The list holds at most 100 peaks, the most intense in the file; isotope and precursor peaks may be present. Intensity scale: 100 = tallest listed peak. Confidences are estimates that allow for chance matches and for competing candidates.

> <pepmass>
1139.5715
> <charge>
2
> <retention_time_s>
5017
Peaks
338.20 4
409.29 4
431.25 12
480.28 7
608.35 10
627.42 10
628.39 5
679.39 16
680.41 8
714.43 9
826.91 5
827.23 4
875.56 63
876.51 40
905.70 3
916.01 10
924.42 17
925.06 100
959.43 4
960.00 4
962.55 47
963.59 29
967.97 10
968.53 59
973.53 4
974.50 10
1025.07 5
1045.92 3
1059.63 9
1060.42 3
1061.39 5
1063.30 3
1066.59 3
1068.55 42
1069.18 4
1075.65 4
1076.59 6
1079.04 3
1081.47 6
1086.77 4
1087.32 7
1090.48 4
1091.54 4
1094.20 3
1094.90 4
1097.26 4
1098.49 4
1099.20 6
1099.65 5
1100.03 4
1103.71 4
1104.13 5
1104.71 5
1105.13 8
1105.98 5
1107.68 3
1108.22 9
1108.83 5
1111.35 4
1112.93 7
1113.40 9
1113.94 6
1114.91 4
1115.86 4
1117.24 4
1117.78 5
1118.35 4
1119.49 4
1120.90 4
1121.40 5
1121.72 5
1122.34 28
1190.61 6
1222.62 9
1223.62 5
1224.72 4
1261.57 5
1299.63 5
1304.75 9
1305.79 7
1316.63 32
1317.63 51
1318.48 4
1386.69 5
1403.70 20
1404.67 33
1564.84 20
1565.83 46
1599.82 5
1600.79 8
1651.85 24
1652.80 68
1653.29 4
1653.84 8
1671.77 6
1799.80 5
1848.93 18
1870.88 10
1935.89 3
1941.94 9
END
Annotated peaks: 1652.80 [b16-H2O], 875.56 [y8], 962.55 [y9], 876.51 [y8 isotope], 1316.63 [b12], 963.59 [y9 isotope], 1651.85 [y15], 1403.70 [b13], 1564.84 [y14], 924.42 [y17++], 679.39 [y6], 431.25 [b4], 974.50 [b9], 608.35 [y5], 967.97 [y18++], 627.42 [b6], 1304.75 [y12], 714.43 [b7], 680.41 [y6 isotope], 480.28 [y4], 1305.79 [y12 isotope], 1599.82 [b15], 628.39 [b6 isotope], 1386.69 [b13-NH3], 1299.63 [b12-NH3], 1075.65 [y10], 409.29 [y3], 338.20 [y2]
Best match: (ac)-TSLSPVSPYDNLSPVAQAAYR
Conf.: secure, 99%
Could also be: nothing close
Modifications: acetylation on the N-terminus; Molecular formula: C101H156N26O34; Monoisotopic mass: 2277.1277 Da; Precursor error: +0.3 ppm; Explained intensity: 41%; Cleavages seen: 13 of 20; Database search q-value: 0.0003; From protein: Gamma-glutamyl phosphate reductase (proA, A0A291Q8B3); Taxon: Streptomyces formicae; Observed mass: 2277.128 Da

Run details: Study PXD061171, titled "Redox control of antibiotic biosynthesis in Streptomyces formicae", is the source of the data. Sample organism: Streptomyces formicae. Sample details: material: whole-cell biomass; medium: SFM agar; time: 5 days growth. Digestion: trypsin. Which instrument and fragmentation? Orbitrap Eclipse and CID. The fragment scans are low resolution (about ±0.5 m/z).